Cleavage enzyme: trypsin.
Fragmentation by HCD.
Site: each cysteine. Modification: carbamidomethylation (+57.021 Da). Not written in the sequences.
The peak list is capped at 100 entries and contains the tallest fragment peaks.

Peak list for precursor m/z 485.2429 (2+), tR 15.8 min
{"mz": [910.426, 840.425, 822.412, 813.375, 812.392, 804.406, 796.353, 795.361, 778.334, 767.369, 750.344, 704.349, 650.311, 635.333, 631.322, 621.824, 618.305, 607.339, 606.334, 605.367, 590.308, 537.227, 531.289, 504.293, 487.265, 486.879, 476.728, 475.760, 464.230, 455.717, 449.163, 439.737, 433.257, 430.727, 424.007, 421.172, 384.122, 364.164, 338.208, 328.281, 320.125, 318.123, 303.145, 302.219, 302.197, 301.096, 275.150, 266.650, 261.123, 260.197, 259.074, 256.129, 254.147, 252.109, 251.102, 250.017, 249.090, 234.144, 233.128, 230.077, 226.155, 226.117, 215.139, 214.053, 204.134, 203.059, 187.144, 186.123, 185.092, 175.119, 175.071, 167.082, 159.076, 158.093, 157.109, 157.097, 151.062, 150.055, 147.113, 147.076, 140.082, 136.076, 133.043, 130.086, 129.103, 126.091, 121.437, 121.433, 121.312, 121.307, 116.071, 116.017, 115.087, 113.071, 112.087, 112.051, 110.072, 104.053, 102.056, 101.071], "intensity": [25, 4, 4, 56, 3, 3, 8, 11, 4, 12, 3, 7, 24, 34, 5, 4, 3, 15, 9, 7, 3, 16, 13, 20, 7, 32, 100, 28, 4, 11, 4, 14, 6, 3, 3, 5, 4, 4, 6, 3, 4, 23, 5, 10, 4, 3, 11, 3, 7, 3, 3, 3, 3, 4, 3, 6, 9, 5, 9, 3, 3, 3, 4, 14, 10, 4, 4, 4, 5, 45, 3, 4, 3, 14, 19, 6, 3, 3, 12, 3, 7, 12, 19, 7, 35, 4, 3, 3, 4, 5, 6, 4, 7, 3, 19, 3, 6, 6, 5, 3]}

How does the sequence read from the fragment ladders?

Charge 2+ and m/z 485.2429 put the neutral mass of the precursor at 968.471 Da.

y ladder from the C-terminus, baseline water + proton = 19.018:
y1 175.119: +156.101 = R
y? 537.227: +362.108 = an open gap
y? 650.311: +113.084 = L/I
y? 813.375: +163.064 = Y
MH+ minus the last y ion: 156.10 = R

b series from the N-terminal end, starting value H+ (1.007):
b? 433.257: +432.250 = an open gap
b? 504.293: +71.036 = A
b? 635.333: +131.040 = M
b? 795.361: +160.028 = C(+57.02)
From the end of the b ladder to the whole peptide (MH+, less water): 156.11 = R

The peptide RYIAMCR is the match, with a theoretical mass of 968.468 Da. Telling L from I takes more than these masses.

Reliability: 0.99
Explained peaks: 104.053 -> imm. M | 112.087 -> imm. R-NH3 | 133.043 -> imm. C(cam) | 136.076 -> imm. Y | 157.109 -> y1-H2O | 158.093 -> y1-NH3 | 175.119 -> y1 | 303.145 -> b2-NH3 | 318.123 -> y2-NH3 | 433.257 -> b3 | 449.163 -> y3-NH3 | 476.728 -> p-NH3 2+ | 487.265 -> b4-NH3 | 504.293 -> b4 | 537.227 -> y4 | 607.339 -> a5 | 618.305 -> b5-NH3 | 635.333 -> b5 | 650.311 -> y5 | 767.369 -> a6 | 778.334 -> b6-NH3 | 795.361 -> b6 | 796.353 -> y6-NH3 | 813.375 -> y6